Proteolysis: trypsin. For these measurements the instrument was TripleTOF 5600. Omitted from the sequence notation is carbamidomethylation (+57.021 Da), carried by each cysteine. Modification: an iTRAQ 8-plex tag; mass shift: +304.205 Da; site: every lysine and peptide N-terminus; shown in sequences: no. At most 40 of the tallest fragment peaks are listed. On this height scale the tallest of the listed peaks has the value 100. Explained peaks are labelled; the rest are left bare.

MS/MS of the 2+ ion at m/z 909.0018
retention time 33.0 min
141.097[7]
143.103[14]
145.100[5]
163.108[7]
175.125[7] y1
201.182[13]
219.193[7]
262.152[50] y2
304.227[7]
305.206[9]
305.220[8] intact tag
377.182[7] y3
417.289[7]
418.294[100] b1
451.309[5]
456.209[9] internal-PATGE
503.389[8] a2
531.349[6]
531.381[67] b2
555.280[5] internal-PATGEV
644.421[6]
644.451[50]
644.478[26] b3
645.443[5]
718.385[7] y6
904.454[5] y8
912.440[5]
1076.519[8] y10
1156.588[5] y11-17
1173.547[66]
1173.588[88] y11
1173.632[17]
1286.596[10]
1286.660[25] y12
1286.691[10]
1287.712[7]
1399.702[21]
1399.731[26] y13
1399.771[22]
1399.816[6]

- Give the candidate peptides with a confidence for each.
  LIIPATGEVLEDSR (very strong)

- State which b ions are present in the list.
  b1, b2 and b3.

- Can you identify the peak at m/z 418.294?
  m/z 418.294 is b1: the first residue (L), charge 1+.

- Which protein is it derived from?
  Ubiquitin-like domain-containing protein (Ahy_A03g013107, A0A445DUP2), residues 44 to 57.